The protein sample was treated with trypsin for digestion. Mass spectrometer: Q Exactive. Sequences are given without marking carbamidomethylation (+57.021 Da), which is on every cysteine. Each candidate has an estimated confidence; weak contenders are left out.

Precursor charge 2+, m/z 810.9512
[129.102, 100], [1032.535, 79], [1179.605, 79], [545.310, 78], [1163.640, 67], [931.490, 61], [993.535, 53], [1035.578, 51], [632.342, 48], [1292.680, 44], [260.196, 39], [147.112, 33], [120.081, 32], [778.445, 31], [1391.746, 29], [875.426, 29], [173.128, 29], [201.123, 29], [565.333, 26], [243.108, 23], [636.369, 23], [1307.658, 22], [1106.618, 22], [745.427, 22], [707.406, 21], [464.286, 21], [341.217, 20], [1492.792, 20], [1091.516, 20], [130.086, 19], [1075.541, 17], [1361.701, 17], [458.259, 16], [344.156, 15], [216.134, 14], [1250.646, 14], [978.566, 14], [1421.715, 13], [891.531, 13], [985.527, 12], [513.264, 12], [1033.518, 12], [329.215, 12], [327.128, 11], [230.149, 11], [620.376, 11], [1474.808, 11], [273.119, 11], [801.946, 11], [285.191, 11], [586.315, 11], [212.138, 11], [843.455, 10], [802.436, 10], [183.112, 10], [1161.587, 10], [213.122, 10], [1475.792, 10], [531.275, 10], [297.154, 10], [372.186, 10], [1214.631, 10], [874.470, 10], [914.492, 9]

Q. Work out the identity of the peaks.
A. 129.102 y1-H2O; 1163.640 y13; 1035.578 y11; 1292.680 y14; 260.196 y2; 147.112 y1; 120.081 immonium F; 778.445 y8; 1391.746 y15; 173.128 int(TV-CO); 201.123 int(TV); 565.333 y5; 636.369 y6; 1106.618 y12; 707.406 y7; 464.286 y4; 1492.792 y16; 130.086 y1-NH3; 1361.701 b15; 458.259 b4; 978.566 y10; 891.531 y9; 985.527 b11; 329.215 b3; 230.149 b2; 273.119 int(GAGS); 801.946 parent-H2O 2+; 586.315 b6; 212.138 b2-H2O; 843.455 b9; 802.436 parent-NH3 2+; 183.112 int(TV-H2O); 213.122 b2-NH3; 1214.631 b14; 914.492 b10

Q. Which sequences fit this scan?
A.
  KTVEGAGSIAAATGFIK (99%)

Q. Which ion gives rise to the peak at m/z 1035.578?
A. m/z 1035.578 is y11: the last 11 residues (GSIAAATGFIK), charge 1+.

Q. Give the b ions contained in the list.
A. b2, b3, b4, b6, b9, b10, b11, b14 and b15.